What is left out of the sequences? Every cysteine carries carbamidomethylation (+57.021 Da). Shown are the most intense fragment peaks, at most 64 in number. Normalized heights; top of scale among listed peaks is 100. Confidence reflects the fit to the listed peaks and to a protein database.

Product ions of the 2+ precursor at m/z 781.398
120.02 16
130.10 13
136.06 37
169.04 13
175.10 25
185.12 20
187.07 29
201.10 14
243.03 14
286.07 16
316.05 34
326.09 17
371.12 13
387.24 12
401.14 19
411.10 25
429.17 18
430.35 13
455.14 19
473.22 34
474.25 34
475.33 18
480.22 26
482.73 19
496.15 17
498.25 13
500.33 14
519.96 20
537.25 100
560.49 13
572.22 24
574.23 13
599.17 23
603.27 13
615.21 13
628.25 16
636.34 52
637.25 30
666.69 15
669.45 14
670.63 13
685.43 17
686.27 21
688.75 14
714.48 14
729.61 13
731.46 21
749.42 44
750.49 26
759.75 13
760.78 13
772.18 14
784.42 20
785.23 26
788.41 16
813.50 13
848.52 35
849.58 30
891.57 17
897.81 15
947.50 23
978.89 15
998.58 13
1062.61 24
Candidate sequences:
1. ADEIADVVLVGGM[+15.9949]TR, probability 0.99
Intensity explained: 42%; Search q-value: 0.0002; Order taken from the database: A1-D2, G12-T14
Fragment assignments: 169.04: b2-H2O | 175.10: y1 | 187.07: b2 | 316.05: b3 | 401.14: a4 | 411.10: b4-H2O | 429.17: b4 | 474.25: y9 2+ | 480.22: y4 | 500.33: b5 | 537.25: y5 | 615.21: b6 | 636.34: y6 | 749.42: y7 | 750.49: y7 isotope | 813.50: b8 | 848.52: y8 | 947.50: y9 | 1062.61: y10

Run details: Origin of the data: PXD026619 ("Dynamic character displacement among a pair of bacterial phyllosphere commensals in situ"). Organisms in this study: Rhizobium sp. Leaf68 and Sphingomonas sp. Leaf257. For digestion, trypsin was used. Acquisition: HCD on Orbitrap Fusion. Fragment tolerance: 0.5 m/z.